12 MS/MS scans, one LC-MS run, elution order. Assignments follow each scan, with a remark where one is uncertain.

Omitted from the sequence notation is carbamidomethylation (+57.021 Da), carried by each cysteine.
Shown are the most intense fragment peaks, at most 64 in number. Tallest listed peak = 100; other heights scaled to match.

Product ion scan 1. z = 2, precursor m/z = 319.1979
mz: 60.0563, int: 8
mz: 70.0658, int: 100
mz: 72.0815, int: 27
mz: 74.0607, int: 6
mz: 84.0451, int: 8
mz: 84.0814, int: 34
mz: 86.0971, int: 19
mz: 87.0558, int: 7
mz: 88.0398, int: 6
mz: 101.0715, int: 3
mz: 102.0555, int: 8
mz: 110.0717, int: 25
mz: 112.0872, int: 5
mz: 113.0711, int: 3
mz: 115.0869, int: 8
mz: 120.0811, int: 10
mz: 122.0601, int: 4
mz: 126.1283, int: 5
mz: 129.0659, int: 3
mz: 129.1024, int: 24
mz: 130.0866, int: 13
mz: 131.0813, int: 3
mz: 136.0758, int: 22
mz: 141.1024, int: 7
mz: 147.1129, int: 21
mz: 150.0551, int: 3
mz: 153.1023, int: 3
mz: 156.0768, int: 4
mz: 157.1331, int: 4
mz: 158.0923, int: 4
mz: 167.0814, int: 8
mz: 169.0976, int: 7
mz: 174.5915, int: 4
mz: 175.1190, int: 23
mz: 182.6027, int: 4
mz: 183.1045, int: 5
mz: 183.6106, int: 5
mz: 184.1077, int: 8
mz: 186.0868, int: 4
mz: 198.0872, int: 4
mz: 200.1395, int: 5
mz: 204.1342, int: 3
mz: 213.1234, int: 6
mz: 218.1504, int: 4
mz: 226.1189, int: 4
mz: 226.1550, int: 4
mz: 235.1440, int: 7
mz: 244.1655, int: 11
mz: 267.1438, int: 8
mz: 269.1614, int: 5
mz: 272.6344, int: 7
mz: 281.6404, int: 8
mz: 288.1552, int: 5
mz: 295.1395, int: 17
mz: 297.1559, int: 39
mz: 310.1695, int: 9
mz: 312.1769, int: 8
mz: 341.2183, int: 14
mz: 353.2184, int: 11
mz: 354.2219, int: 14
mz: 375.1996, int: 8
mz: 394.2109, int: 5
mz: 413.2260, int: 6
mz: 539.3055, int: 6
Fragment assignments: no ion series assigned
Hits: unknown

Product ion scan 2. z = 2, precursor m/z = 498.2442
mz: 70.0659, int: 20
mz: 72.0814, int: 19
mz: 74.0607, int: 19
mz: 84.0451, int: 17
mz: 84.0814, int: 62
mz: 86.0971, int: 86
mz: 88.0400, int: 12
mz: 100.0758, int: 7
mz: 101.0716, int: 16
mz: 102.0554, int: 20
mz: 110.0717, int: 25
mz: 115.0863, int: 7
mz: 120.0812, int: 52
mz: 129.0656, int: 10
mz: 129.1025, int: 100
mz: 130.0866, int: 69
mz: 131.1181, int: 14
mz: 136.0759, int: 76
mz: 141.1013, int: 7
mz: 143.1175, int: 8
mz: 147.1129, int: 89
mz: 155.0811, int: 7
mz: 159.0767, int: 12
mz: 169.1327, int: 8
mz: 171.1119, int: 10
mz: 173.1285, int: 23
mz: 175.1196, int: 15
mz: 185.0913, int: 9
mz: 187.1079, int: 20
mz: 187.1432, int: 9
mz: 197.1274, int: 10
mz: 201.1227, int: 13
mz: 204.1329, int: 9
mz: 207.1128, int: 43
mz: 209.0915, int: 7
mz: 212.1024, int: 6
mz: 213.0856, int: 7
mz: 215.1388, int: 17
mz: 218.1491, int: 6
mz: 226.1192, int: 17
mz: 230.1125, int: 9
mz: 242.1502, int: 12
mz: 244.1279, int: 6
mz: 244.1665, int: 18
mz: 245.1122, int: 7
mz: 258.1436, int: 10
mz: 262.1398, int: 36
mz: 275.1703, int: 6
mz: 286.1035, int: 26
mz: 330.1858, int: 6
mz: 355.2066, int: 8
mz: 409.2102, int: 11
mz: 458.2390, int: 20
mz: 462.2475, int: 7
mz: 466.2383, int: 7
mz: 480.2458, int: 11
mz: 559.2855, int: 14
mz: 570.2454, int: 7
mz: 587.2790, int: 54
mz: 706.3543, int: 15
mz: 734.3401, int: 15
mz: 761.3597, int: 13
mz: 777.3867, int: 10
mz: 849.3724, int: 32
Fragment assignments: [(147.1129, "y(1)+ +K"), (262.1398, "y(2)+ +D"), (409.2102, "y(3)+ +F"), (458.2390, "b(4)+"), (587.2790, "b(5)+ +E"), (734.3401, "b(6)+ +F"), (849.3724, "b(7)+ +D"), (129.1025, "y(1)-H2O+"), (130.0866, "y(1)-NH3+"), (244.1279, "y(2)-H2O+"), (245.1122, "y(2)-NH3+"), (570.2454, "b(5)-NH3+"), (559.2855, "a(5)+"), (706.3543, "a(6)+"), (74.0607, "T immonium"), (84.0451, "E-H2O immonium"), (84.0814, "K-NH3 immonium"), (88.0400, "D immonium"), (102.0554, "E immonium"), (120.0812, "F immonium")]
Hits:
1. RATEEFDK (65%)

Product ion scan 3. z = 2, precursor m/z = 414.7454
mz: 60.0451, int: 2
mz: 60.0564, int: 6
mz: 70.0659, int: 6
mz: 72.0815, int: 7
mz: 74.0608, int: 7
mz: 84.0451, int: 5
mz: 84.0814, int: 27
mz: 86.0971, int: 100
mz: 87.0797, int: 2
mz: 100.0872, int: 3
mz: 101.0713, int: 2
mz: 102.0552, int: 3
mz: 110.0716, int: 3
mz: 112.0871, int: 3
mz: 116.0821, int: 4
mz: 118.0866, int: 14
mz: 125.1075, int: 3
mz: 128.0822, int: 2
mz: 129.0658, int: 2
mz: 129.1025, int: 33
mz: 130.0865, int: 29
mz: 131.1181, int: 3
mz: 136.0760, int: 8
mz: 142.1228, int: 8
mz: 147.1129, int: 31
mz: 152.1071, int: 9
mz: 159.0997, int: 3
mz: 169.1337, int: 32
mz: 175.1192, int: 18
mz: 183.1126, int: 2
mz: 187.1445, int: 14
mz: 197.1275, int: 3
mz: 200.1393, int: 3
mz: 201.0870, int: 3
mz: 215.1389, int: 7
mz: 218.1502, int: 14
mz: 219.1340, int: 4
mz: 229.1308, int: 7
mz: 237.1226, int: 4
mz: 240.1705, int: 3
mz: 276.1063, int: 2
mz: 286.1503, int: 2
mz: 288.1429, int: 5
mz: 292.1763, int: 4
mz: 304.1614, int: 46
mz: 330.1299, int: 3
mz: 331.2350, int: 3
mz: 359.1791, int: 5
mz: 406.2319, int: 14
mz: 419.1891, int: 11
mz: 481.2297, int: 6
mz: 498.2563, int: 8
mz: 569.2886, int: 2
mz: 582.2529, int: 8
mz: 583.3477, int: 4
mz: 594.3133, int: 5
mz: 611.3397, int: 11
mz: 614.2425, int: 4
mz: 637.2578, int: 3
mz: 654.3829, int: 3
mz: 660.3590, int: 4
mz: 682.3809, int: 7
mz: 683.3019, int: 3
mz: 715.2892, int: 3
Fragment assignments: no ion series assigned
Hits: unassigned

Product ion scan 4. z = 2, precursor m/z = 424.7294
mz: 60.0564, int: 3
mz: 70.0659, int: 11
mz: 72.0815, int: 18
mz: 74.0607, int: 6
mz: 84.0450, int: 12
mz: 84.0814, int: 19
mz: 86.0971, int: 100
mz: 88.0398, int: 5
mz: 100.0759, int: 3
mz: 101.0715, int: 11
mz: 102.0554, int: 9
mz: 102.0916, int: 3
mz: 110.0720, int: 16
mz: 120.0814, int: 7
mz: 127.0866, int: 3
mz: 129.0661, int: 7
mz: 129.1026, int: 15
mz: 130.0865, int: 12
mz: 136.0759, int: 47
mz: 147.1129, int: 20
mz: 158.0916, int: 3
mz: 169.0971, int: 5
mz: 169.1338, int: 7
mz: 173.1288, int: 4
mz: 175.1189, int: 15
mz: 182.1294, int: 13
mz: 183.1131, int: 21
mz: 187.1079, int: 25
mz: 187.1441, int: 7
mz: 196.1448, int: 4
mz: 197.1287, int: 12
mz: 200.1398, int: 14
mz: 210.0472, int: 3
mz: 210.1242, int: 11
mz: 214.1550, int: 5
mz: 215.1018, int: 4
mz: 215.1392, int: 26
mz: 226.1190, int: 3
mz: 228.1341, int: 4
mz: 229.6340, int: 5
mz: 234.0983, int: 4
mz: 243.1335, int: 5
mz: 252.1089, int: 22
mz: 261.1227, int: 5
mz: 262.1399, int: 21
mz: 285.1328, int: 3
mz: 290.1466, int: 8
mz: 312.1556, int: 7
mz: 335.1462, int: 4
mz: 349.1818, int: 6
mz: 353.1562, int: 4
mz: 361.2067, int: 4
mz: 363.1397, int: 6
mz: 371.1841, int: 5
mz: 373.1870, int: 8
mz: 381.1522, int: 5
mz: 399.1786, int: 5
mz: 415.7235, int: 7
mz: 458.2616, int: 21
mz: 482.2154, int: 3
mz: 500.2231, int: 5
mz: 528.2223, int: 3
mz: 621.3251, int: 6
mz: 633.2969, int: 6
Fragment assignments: [(147.1129, "y(1)+ +K"), (262.1399, "y(2)+ +D"), (361.2067, "y(3)+ +V"), (458.2616, "y(4)+ +P"), (229.6340, "y(4)++"), (621.3251, "y(5)+ +Y"), (228.1341, "b(2)+ +QV"), (129.1026, "y(1)-H2O+"), (130.0865, "y(1)-NH3+"), (210.1242, "b(2)-H2O+"), (373.1870, "b(3)-H2O+"), (101.0715, "a(1)+"), (200.1398, "a(2)+"), (415.7235, "parent-H2O++"), (312.1556, "internal PVD"), (70.0659, "P immonium"), (72.0815, "V immonium"), (84.0450, "Q-NH3 immonium"), (84.0814, "K-NH3 immonium"), (88.0398, "D immonium"), (136.0759, "Y immonium")]
Hits:
1. QVYPVDK (90%)
Precursor error: +0.3 ppm

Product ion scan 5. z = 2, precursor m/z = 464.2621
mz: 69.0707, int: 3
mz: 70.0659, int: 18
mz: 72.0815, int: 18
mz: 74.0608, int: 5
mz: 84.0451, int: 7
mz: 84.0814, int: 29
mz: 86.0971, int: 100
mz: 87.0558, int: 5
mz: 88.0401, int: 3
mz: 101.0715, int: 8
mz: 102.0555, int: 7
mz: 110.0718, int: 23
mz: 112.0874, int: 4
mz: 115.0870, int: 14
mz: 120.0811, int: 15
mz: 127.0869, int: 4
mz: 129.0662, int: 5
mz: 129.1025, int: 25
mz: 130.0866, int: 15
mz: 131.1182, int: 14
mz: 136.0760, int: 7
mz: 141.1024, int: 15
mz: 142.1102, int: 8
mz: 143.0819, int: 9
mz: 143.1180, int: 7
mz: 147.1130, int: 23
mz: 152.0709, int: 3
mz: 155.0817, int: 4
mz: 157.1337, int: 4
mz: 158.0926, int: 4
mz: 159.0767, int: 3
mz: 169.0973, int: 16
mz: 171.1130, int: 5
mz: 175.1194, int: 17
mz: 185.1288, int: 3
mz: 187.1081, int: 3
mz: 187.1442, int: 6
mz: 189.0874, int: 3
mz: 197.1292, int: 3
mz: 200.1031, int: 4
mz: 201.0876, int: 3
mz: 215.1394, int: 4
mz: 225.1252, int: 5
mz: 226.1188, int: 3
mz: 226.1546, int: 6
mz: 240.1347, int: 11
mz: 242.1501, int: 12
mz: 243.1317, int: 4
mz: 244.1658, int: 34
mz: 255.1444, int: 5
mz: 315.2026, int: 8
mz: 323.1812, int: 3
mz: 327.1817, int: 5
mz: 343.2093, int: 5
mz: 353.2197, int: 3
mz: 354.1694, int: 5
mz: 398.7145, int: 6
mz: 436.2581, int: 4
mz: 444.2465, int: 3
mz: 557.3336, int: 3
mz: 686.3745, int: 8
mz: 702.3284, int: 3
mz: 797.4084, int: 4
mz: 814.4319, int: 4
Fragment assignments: [(147.1130, "y(1)+ +K"), (244.1658, "y(2)+ +P"), (315.2026, "y(3)+ +A"), (444.2465, "y(4)+ +E"), (557.3336, "y(5)+ +L"), (686.3745, "y(6)+ +E"), (814.4319, "y(7)+ +Q"), (242.1501, "b(2)+ +IQ"), (129.1025, "y(1)-H2O+"), (130.0866, "y(1)-NH3+"), (226.1546, "y(2)-H2O+"), (797.4084, "y(7)-NH3+"), (398.7145, "y(7)-H2O++"), (225.1252, "b(2)-NH3+"), (354.1694, "b(3)-NH3+"), (141.1024, "internal AP-CO"), (169.0973, "internal AP"), (201.0876, "internal EA"), (70.0659, "P immonium"), (84.0451, "E-H2O immonium"), (84.0814, "K-NH3 immonium"), (86.0971, "L/I immonium"), (101.0715, "Q immonium"), (102.0555, "E immonium")]
Hits:
1. IQELEAPK (50%)
2. IQEIEAPK (50%)
The sequence fits with Ile and with Leu.

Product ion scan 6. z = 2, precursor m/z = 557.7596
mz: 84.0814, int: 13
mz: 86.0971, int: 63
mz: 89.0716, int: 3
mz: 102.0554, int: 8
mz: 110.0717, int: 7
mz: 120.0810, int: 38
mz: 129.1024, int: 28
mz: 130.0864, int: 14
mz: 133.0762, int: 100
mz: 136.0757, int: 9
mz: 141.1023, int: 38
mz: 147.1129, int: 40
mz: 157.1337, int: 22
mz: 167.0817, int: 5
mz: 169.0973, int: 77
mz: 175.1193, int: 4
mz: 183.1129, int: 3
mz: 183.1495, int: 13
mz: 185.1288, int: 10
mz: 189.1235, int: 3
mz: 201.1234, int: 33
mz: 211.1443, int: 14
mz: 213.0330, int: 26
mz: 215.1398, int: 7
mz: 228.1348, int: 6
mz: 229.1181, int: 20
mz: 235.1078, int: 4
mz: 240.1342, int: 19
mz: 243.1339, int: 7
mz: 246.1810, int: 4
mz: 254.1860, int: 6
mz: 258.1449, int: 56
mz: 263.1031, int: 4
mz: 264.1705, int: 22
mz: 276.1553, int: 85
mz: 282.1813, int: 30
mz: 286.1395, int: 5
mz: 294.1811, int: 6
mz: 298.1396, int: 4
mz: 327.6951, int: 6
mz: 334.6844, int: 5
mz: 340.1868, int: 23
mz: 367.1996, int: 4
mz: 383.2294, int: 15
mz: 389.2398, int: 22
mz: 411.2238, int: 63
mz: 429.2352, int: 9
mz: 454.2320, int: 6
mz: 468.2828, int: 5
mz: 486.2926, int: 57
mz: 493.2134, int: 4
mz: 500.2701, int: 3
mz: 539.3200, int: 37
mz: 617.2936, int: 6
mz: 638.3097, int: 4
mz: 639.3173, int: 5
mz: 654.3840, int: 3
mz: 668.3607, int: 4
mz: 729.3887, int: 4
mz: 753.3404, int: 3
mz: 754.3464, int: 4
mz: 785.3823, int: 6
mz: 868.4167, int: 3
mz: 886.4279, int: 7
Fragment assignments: no ion series assigned
Hits: no peptide assigned

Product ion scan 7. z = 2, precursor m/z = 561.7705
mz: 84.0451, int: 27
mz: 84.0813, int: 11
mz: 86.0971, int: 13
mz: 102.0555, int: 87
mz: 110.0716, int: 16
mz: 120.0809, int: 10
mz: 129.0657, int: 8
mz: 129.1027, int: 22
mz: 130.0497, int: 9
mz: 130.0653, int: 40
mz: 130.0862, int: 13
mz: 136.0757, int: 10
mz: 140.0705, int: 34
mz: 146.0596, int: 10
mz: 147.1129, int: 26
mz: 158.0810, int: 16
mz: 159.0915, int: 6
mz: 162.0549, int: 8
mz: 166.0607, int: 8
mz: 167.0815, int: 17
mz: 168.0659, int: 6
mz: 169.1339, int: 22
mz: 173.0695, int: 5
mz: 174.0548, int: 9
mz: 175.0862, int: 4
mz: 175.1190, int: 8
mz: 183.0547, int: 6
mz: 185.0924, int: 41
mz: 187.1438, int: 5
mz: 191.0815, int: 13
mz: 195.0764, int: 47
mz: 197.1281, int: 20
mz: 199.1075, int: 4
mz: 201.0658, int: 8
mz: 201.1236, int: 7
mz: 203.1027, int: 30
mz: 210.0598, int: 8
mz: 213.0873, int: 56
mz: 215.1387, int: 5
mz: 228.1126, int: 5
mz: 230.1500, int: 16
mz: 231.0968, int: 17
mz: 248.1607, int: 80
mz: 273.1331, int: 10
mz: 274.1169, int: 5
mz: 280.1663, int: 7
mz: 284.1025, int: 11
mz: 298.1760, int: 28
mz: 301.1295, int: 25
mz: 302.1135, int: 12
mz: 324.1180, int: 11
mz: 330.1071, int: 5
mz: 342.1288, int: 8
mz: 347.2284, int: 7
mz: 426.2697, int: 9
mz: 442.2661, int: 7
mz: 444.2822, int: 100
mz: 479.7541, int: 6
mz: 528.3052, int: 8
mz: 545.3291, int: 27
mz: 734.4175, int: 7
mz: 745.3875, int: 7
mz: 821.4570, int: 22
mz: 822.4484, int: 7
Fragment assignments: no ion series assigned
Hits: not identified

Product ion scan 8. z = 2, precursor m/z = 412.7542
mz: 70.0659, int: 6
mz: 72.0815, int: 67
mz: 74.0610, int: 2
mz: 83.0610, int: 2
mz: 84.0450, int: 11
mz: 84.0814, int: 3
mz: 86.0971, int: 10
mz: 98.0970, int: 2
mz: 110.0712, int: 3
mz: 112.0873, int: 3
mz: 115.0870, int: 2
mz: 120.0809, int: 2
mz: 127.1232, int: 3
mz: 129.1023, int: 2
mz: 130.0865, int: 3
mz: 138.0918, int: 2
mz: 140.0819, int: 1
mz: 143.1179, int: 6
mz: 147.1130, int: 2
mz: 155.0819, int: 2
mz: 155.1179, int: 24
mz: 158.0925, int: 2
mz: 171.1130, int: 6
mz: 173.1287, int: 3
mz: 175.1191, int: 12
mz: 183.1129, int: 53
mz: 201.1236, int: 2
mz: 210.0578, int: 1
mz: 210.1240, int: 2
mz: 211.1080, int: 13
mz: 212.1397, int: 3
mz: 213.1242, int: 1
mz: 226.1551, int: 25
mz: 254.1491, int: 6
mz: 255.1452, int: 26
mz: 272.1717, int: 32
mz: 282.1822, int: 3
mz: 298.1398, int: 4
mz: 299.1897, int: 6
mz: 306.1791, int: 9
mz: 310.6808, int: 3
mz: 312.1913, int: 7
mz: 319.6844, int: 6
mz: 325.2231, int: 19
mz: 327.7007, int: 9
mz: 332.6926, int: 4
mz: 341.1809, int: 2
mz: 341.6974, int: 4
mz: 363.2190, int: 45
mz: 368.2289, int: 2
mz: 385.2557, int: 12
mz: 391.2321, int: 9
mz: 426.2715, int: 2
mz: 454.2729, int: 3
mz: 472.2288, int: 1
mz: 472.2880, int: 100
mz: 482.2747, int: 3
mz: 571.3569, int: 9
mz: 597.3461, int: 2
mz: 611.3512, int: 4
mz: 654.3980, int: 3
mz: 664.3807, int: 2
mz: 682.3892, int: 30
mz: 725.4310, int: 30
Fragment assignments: no ion series assigned
Hits: no reliable match

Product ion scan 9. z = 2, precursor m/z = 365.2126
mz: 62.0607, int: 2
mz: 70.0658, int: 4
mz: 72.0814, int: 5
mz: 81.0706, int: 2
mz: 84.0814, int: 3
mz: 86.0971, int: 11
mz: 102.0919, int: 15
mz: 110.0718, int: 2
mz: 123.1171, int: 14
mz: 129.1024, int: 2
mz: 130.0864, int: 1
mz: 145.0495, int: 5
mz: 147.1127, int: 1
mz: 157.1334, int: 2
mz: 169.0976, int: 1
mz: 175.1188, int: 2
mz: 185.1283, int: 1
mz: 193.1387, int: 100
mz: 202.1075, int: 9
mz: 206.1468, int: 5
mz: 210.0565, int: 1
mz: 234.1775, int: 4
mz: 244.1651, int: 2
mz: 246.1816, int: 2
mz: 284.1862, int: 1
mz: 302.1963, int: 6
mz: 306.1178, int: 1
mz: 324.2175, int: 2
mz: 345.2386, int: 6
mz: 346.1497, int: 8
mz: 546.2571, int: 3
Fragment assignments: no ion series assigned
Hits: none found

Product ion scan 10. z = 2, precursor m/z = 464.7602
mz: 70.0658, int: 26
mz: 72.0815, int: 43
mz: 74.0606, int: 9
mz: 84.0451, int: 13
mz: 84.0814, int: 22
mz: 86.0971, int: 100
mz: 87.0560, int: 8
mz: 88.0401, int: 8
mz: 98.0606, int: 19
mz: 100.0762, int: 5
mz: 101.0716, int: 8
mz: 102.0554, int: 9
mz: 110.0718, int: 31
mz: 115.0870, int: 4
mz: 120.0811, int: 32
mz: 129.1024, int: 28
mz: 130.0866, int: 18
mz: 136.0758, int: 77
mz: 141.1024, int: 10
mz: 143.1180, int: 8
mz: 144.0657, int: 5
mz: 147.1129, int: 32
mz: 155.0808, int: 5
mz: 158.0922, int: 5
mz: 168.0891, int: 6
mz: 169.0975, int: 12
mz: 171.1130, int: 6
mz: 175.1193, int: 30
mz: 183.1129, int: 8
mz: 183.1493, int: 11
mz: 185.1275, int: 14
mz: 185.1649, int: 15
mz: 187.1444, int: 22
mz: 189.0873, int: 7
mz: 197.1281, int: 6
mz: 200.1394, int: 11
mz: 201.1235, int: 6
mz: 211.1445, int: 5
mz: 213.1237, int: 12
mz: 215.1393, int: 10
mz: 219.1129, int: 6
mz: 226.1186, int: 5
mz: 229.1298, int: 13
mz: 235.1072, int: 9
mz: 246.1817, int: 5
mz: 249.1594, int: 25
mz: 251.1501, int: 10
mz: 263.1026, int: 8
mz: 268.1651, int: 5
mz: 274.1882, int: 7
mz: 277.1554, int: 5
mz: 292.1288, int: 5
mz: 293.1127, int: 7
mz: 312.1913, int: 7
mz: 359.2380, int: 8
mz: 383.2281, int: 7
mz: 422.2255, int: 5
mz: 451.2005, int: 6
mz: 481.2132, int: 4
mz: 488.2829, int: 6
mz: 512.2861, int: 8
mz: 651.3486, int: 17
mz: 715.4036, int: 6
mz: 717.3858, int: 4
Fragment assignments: [(175.1193, "y(1)+ +R"), (359.2380, "y(3)+ +AL"), (488.2829, "y(4)+ +E"), (215.1393, "b(2)+ +TI"), (158.0922, "y(1)-NH3+"), (197.1281, "b(2)-H2O+"), (74.0606, "a(1)+"), (187.1444, "a(2)+"), (70.0658, "P immonium"), (84.0451, "E-H2O immonium"), (86.0971, "L/I immonium"), (102.0554, "E immonium")]
Hits:
1. TIEPEALR (55%)

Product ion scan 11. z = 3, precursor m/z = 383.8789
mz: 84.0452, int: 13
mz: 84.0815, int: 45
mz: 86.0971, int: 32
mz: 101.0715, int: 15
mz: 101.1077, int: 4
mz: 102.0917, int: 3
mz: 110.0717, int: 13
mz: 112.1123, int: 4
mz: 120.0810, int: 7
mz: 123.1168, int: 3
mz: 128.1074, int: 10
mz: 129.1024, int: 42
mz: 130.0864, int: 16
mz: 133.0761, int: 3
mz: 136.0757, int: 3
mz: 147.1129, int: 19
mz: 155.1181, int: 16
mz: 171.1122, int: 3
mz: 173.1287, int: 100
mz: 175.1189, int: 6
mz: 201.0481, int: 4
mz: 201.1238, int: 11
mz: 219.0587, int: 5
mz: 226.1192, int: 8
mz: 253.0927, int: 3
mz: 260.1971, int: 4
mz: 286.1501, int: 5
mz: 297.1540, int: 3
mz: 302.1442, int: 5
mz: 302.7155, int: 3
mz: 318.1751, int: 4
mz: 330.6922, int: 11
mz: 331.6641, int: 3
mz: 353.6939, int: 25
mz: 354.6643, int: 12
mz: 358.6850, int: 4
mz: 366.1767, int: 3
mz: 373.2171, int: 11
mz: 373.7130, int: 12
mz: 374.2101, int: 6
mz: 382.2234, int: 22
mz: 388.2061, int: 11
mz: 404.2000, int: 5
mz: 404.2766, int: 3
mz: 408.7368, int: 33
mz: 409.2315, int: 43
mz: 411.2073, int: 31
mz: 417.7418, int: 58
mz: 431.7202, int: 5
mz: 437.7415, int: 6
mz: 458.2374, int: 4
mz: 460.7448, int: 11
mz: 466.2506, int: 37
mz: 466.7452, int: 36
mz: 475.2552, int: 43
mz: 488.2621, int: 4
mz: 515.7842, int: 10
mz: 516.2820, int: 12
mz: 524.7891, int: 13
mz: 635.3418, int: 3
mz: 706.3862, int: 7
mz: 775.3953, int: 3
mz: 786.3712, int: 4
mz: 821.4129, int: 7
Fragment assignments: [(147.1129, "y(1)+ +K"), (260.1971, "y(2)+ +L"), (635.3418, "y(6)+"), (318.1751, "y(6)++"), (382.2234, "y(7)++ +K"), (358.6850, "b(6)++"), (129.1024, "y(1)-H2O+"), (130.0864, "y(1)-NH3+"), (373.2171, "y(7)-H2O++"), (373.7130, "y(7)-NH3++"), (437.7415, "y(8)-H2O++"), (786.3712, "b(7)-NH3+"), (101.1077, "a(1)+"), (84.0452, "E-H2O immonium"), (84.0815, "K-NH3 immonium"), (86.0971, "L/I immonium")]
Hits:
1. KEEKNSSSLK (30%)

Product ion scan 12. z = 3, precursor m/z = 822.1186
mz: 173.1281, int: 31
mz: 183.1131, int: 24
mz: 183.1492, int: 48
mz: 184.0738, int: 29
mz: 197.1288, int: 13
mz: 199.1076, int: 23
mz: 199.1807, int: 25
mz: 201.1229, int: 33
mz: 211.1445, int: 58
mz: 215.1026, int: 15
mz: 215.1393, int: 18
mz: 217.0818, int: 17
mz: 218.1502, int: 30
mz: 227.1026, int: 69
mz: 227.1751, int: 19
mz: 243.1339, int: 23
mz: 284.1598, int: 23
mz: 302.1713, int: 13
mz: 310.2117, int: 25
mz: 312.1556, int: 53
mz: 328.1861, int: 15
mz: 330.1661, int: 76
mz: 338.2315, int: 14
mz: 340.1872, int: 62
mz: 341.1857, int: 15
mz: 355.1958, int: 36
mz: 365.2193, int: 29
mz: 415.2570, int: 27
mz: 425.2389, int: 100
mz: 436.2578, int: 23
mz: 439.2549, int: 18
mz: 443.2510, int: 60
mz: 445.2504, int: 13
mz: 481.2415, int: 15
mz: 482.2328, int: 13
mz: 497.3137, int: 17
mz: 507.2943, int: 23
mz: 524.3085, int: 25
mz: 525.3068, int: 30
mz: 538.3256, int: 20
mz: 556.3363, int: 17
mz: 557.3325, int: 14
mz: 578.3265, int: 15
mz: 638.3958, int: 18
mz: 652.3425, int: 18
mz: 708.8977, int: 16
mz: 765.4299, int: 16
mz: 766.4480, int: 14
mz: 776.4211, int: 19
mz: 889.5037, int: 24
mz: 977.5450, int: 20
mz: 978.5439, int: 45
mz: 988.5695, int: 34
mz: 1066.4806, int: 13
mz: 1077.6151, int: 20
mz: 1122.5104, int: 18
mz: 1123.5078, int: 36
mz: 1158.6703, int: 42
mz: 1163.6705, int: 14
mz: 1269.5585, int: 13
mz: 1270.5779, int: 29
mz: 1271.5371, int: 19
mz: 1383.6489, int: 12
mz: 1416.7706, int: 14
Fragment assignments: [(1163.6705, "y(11)+"), (211.1445, "b(2)+ +IP"), (365.2193, "b(4)+ +PG"), (765.4299, "b(8)+"), (525.3068, "y(10)-NH3++"), (183.1492, "a(2)+")]
Hits:
1. IPPGFPGVEYMLPLLLTAVHDGK (40%)

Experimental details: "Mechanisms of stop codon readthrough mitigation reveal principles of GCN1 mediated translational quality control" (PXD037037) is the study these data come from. Organisms in this study: Caenorhabditis elegans and Homo sapiens. Digestion: trypsin. The measurements used Q Exactive HF as the mass spectrometer and HCD for fragmentation.